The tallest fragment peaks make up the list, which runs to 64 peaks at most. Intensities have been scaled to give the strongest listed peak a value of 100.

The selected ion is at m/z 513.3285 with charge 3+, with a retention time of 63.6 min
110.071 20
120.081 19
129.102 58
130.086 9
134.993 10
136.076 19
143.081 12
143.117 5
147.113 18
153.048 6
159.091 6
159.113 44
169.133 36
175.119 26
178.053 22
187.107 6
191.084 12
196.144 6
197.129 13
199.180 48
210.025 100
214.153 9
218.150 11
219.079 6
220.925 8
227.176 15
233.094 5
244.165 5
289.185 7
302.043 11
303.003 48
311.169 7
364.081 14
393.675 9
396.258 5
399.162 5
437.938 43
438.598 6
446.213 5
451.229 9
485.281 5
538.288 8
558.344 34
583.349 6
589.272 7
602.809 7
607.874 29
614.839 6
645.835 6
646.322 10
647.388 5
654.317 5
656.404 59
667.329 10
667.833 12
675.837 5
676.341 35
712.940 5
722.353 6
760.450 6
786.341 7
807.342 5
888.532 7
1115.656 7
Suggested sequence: ILPVGGIKEKTIAAK
Match confidence: almost certain, 99%
Not ruled out: nothing close
Modified residues: none
Chemical formula: C71H128N18O19
Monoisotopic mass: 1536.9603 Da
Error: +2.2 ppm
Intensity explained: 36%
Bonds covered: 8 of 14
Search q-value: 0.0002
Observed mass: 1536.964 Da
Labelled peaks: y1-H2O (129.102), y1-NH3 (130.086), y1 (147.113), a2 (199.180), y2 (218.150), b2 (227.176), y3 (289.185), int. PVGG (311.169), y13³⁺ (437.938), y11²⁺ (558.344), y12²⁺ (607.874), y13-H2O²⁺ (647.388), y13²⁺ (656.404), y14²⁺ (712.940), y7 (760.450), y11 (1115.656)

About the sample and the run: Species listed for the study: Homo sapiens and Mus musculus. Enzyme: trypsin. Instrument: Q Exactive.